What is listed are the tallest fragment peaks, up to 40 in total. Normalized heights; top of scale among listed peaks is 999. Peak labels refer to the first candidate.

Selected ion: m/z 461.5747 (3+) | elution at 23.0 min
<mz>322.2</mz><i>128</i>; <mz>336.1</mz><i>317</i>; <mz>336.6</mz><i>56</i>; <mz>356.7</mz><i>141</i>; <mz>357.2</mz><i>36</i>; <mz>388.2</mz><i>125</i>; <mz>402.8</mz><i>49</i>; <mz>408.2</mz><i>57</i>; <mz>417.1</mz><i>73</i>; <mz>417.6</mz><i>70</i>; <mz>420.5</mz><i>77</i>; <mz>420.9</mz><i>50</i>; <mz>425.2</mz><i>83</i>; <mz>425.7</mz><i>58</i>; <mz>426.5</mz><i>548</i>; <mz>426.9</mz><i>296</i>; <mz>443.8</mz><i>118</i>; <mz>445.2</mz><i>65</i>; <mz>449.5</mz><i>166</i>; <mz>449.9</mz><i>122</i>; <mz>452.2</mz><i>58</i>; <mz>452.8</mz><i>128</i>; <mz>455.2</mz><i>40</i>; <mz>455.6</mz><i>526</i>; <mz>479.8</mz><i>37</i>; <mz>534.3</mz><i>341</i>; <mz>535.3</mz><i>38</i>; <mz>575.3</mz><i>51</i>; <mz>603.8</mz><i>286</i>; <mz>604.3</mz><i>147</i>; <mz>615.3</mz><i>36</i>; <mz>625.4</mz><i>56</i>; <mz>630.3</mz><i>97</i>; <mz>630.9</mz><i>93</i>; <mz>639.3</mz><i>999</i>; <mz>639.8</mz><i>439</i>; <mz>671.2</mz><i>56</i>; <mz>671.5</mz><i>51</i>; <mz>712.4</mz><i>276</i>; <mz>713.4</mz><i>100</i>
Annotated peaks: 615.3: y7; 712.4: y8; 356.7: y8^2; 425.2: y9^2; 534.3: b3; 671.5: b4; 336.1: b4^2; 575.3: b9^2; 603.8: b10^2; 639.3: b11^2; 426.5: b11^3; 630.3: b11-H2O^2; 455.6: precursor-H2O^3; 535.3: b3 M+1; 713.4: y8 M+1
Proposed peptide: [+304.2071]-GGDHPRPAGGAS
Chance of being right: 0.99
PTMs: a TMTpro tag on the N-terminus
Mass error: -0.0 ppm
Intensity explained: 60%
Bond coverage: 6 of 11
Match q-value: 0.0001
Species: Streptomyces formicae
Neutral mass: 1381.702 Da
Order not fixed by the main ion series: G1-D3, R6-G9

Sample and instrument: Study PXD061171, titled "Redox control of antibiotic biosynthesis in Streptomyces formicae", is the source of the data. Species of origin: Streptomyces formicae. Protease used: trypsin. Fragmentation by CID; spectra measured on Orbitrap Eclipse. Fragment m/z values are accurate only to about 0.5.